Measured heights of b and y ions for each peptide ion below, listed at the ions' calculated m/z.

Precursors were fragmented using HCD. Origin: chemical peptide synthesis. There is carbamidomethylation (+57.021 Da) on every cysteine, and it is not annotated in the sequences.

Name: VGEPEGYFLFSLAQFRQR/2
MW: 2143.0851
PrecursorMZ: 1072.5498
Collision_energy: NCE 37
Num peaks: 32
157.097 96 b2
175.119 260 y1
286.140 113 b3
303.178 133 y2
383.193 41 b4
459.279 24 y3
512.235 27 b5
569.257 41 b6
576.817 49 y9^2
606.347 32 y4
633.359 43 y10^2
706.893 82 y11^2
732.320 53 b7
734.406 35 y5
788.425 271 y12^2
805.443 52 y6
816.936 402 y13^2
879.388 42 b8
881.457 35 y14^2
918.527 73 y7
921.465 142 b16^2
929.984 999 y15^2
985.494 26 b17^2
994.505 36 y16^2
1005.559 118 y8
1023.016 65 y17^2
1152.627 121 y9
1265.711 75 y10
1412.780 78 y11
1575.843 18 y12
1632.865 21 y13
1841.922 39 b16

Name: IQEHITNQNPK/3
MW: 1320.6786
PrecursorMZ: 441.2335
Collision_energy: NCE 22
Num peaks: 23
147.113 4 y1
242.150 110 b2
244.166 61 y2
254.629 19 b4^2
311.171 54 b5^2
351.182 27 y6^2
358.208 15 y3
361.695 42 b6^2
407.725 44 y7^2
418.717 13 b7^2
476.254 112 y8^2
482.746 7 b8^2
486.267 33 y4
508.251 160 b4
539.767 7 b9^2
540.775 540 y9^2
600.310 139 y5
604.805 999 y10^2
621.336 21 b5
701.358 280 y6
814.442 73 y7
836.426 5 b7
951.501 21 y8

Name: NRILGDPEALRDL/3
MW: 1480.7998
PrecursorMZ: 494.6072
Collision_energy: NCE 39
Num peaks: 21
132.102 30 y1
192.621 5 b3^2
247.129 25 y2
249.163 6 b4^2
271.151 243 b2
294.179 4 y5^2
335.188 14 b6^2
383.714 8 b7^2
384.235 192 b3
403.230 182 y3
407.227 102 y7^2
497.319 96 b4
516.314 245 y4
554.341 173 b5
587.351 691 y5
669.368 999 b6
716.394 343 y6
766.421 23 b7
813.446 114 y7
895.463 27 b8
966.500 6 b9

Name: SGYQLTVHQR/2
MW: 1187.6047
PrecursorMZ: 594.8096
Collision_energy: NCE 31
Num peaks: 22
145.061 36 b2
175.119 124 y1
303.178 206 y2
308.124 249 b3
320.680 17 y5^2
377.222 36 y6^2
436.183 192 b4
440.236 398 y3
441.251 126 y7^2
522.783 134 y8^2
539.305 324 y4
549.267 64 b5
551.294 79 y9^2
640.353 999 y5
650.314 29 b6
749.383 5 b7
753.437 853 y6
881.495 370 y7
886.442 28 b8
1014.500 18 b9
1044.558 27 y8
1101.580 6 y9

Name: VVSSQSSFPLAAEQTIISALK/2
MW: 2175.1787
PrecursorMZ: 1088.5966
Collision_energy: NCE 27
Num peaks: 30
147.113 17 y1
199.144 66 b2
260.197 32 y2
286.176 43 b3
331.234 34 y3
373.208 22 b4
418.266 149 y4
501.267 71 b5
531.350 109 y5
644.434 36 y6
675.331 47 b7
677.901 54 y13^2
745.482 41 y7
751.435 21 y14^2
822.399 104 b8
873.540 41 y8
902.496 16 y17^2
919.452 8 b9
989.528 20 y19^2
1002.583 82 y9
1032.536 16 b10
1073.620 175 y10
1103.573 21 b11
1144.657 132 y11
1174.610 13 b12
1257.741 39 y12
1354.794 999 y13
1501.862 151 y14
1588.895 106 y15
1675.927 94 y16

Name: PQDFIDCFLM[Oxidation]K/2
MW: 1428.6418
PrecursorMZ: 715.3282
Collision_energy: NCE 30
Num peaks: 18
147.113 254 y1
226.119 999 b2
294.148 403 y2
341.146 652 b3
407.232 158 y3
488.214 313 b4
554.301 121 y4
601.298 160 b5
714.331 313 y5
716.325 866 b6
829.358 456 y6
876.356 61 b7
942.442 239 y7
1023.424 76 b8
1089.511 186 y8
1136.508 68 b9
1204.538 580 y9
1332.596 91 y10

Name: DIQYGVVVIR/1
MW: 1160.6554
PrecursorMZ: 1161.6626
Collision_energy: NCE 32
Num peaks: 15
175.119 419 y1
229.118 69 b2
288.203 51 y2
357.177 266 b3
387.271 73 y3
486.340 63 y4
520.240 70 b4
577.262 341 b5
642.430 55 y6
676.330 404 b6
775.398 230 b7
805.493 68 y7
874.467 97 b8
933.552 56 y8
1046.636 999 y9

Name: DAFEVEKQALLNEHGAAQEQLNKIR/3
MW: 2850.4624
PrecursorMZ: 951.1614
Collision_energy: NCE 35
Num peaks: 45
175.119 517 y1
187.071 394 b2
288.203 142 y2
334.140 954 b3
416.298 128 y3
463.182 999 b4
474.227 21 b8^2
509.746 33 b9^2
514.796 15 y8^2
530.341 188 y4
550.315 18 y9^2
562.251 210 b5
566.288 22 b10^2
614.344 150 y11^2
643.425 166 y5
682.873 514 y12^2
691.293 85 b6
744.372 37 b13^2
747.395 74 y13^2
771.484 262 y6
804.416 196 y14^2
812.902 39 b14^2
819.388 31 b7
841.413 99 b15^2
860.958 182 y15^2
876.931 53 b16^2
900.526 214 y7
912.450 35 b17^2
917.500 171 y16^2
947.447 88 b8
953.019 286 y17^2
976.479 28 b18^2
1017.048 206 y18^2
1018.484 119 b9
1028.585 248 y8
1081.095 250 y19^2
1099.622 300 y9
1131.568 55 b10
1145.617 273 y20^2
1170.659 185 y10
1195.151 113 y21^2
1227.680 585 y11
1259.672 68 y22^2
1364.739 147 y12
1493.782 34 y13